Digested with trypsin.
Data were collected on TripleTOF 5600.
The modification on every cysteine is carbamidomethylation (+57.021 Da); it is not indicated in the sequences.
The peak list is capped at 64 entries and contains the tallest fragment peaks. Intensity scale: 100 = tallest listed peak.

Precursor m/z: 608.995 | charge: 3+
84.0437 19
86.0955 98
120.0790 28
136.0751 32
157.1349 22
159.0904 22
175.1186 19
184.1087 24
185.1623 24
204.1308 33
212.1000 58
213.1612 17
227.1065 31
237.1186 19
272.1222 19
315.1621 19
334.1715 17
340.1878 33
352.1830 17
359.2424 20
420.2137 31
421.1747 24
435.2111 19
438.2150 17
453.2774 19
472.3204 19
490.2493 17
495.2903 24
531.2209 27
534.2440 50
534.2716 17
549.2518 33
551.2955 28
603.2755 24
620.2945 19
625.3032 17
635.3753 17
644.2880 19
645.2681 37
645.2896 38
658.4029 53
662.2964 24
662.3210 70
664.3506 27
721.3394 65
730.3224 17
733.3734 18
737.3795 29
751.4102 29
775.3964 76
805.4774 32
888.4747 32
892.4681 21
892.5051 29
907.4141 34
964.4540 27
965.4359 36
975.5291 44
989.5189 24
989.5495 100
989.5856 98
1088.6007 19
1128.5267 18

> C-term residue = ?
K, that is, lysine.

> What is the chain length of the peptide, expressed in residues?
It has 17 residues.

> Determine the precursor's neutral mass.
Evaluating 3 × (m/z − 1.00728) gives 1823.963 Da.

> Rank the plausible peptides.
  VSPNPELLSLLQNSEGK (99%)

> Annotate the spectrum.
86.10	immonium L/I
775.40	y7
662.32	y6
534.24	y5
975.53	y9
645.29	y6-NH3
204.13	y2
340.19	internal PEL
888.47	y8
420.21	y4
737.38	b7
84.04	immonium E-H2O
315.16	y3-H2O
644.29	y6-H2O
1088.60	y10